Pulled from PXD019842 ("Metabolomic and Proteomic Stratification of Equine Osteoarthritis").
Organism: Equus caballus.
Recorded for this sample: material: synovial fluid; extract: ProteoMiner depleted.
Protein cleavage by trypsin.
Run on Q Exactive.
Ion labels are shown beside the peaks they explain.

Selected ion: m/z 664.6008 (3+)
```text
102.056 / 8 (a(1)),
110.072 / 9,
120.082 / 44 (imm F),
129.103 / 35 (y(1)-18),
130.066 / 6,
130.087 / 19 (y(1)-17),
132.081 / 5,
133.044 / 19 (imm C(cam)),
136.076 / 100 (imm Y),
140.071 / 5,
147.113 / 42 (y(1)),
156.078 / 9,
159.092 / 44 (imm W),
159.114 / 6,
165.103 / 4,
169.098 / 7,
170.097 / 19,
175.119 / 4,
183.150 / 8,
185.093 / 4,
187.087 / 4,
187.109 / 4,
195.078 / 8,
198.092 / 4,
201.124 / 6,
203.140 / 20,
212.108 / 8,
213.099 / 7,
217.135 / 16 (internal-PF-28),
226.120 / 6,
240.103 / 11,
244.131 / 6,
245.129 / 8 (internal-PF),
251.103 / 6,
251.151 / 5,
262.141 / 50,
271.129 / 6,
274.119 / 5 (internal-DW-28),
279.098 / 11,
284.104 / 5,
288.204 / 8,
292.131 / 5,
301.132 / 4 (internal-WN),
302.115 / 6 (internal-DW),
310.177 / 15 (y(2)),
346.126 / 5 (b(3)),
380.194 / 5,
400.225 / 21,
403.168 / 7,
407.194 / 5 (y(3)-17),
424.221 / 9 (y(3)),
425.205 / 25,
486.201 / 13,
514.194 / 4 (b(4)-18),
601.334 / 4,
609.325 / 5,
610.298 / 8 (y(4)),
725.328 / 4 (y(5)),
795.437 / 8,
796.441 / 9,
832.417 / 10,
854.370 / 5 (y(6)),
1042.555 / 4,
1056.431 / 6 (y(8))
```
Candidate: ETDWPFC(cam)SDEDWNYK - 99%
PTMs: carbamidomethylation on C7; Molecular formula: C89H114N20O31S; Matched intensity: 52%; Bond coverage: 8 of 14; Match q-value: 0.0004; Protein's organism: Equus caballus; Neutral mass: 1990.781 Da